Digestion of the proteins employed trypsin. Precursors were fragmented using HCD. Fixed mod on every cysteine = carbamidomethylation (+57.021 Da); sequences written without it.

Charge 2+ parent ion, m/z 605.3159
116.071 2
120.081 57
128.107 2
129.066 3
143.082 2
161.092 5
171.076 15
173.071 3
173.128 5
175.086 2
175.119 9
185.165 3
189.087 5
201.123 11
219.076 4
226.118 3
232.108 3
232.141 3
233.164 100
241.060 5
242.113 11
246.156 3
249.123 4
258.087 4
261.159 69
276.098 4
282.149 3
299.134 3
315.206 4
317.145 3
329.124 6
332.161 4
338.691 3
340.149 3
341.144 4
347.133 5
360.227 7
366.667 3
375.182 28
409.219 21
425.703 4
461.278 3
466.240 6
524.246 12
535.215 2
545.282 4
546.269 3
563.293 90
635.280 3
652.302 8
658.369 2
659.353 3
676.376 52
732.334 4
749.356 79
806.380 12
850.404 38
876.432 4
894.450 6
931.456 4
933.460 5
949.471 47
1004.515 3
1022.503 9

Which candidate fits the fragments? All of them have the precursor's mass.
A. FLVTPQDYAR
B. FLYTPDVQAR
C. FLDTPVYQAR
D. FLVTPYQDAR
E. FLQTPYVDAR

Option A, FLVTPQDYAR.

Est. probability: 99%
Assigned peaks: 233.164 a2, 749.356 y6, 261.159 b2, 120.081 imm F, 949.471 y8, 850.404 y7, 375.182 y6 2+, 409.219 y3, 524.246 y4, 201.123 VT internal, 175.119 y1, 652.302 y5, 360.227 b3, 173.128 VT-CO internal, 732.334 y6-NH3, 931.456 y8-H2O, 341.144 PQD internal, 425.703 y7 2+, 366.667 y6-NH3 2+, 461.278 b4, 226.118 PQ internal, 635.280 y5-NH3, 246.156 y2